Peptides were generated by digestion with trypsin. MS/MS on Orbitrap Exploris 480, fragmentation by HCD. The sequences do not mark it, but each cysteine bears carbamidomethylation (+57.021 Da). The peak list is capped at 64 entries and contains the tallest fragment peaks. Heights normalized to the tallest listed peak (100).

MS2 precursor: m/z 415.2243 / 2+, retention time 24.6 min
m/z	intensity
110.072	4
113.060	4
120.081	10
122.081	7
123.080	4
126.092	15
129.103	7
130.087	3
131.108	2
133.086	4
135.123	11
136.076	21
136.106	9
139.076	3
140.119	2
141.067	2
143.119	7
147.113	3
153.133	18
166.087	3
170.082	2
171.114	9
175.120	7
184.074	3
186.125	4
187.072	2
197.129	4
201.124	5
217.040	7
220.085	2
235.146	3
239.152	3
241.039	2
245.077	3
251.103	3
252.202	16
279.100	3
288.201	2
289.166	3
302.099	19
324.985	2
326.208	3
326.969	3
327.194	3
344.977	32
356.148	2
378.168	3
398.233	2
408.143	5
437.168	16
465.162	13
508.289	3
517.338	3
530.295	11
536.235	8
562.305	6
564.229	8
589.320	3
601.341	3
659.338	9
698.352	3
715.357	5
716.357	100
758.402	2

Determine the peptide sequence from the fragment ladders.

With m/z 415.2243 and charge 2+, the precursor has a neutral mass of 828.434 Da.

y series, C-terminal residue first, counted from water plus a proton (19.018):
y1 153.133: +134.115 = K(+6.02)
y2 252.202: +99.069 = V
y4 530.295: +278.093 = a gap that may be D + Y, or F + M, or M + M(+15.99) (this step gives no order)
y5 659.338: +129.043 = E
y6 716.357: +57.019 = G
Mass difference, last y ion to MH+: 113.08 = L/I

The steps fix LGE(278.093 Da)VK[Label:13C(6)], where a mass stands for residues that they leave open. Read L as L or I.

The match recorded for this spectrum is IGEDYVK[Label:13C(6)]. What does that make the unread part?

DY accounts for the 278.093 gap (calc. 278.090).
Whole peptide: calculated 828.432 Da, measured 828.434.

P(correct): 99%
Assignments:
y1-H2O	135.12
imm. Y	136.08
y1-NH3	136.11
a2	143.12
y1	153.13
b2	171.11
internal-GE	187.07
internal-ED	245.08
internal-DY-CO	251.10
y2	252.20
internal-DY	279.10
internal-GED	302.10
internal-DYV	378.17
internal-EDY	408.14
internal-GEDY	465.16
y4	530.30
y5	659.34
y6-H2O	698.35
y6	716.36